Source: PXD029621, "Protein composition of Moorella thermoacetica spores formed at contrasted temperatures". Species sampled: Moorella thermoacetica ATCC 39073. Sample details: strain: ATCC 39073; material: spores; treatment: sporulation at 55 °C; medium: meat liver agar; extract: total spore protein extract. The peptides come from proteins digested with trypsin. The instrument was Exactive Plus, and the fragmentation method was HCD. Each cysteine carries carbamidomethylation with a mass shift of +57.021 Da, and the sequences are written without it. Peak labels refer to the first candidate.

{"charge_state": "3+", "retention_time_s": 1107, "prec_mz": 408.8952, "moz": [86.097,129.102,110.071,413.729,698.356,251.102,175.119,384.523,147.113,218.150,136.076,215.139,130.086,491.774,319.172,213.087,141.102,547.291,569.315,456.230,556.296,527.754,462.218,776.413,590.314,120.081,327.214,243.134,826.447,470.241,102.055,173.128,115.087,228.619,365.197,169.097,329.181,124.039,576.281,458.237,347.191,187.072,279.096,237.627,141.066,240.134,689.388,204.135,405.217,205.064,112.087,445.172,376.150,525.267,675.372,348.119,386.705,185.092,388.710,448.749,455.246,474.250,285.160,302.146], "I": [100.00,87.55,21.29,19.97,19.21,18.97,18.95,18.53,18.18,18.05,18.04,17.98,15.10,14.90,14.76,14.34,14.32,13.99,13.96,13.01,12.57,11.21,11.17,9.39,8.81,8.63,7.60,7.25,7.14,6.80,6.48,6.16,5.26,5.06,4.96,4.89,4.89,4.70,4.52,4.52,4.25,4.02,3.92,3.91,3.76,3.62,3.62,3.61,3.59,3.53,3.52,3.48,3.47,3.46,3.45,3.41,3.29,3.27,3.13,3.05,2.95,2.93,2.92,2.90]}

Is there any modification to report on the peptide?
No, there is none to report.

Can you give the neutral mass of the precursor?
Neutral mass = 3 × (m/z − 1.00728) = 1223.664 Da.

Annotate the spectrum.
175.12 y1 +R
319.17 y3 +GS
456.23 y4 +H
228.62 y4^2
569.32 y5 +L
285.16 y5^2
698.36 y6 +E
826.45 y7 +K
413.73 y7^2
491.77 y9^2 +GV
556.30 y10^2 +E
243.13 b2 +IE
302.15 y3-17
405.22 y7-17^2
547.29 y10-18^2
215.14 a2
187.07 EG internal
86.10 immonium L/I
102.06 immonium E
110.07 immonium H
112.09 immonium R-17

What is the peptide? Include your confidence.
IEGVKELHGSR 99%
Another precursor seems to contribute: APDYSVKDEAK (3+), giving y1 147.11, b2 169.10, y2 218.15, y3 347.19, y4 462.22, y5 590.31, y7 776.41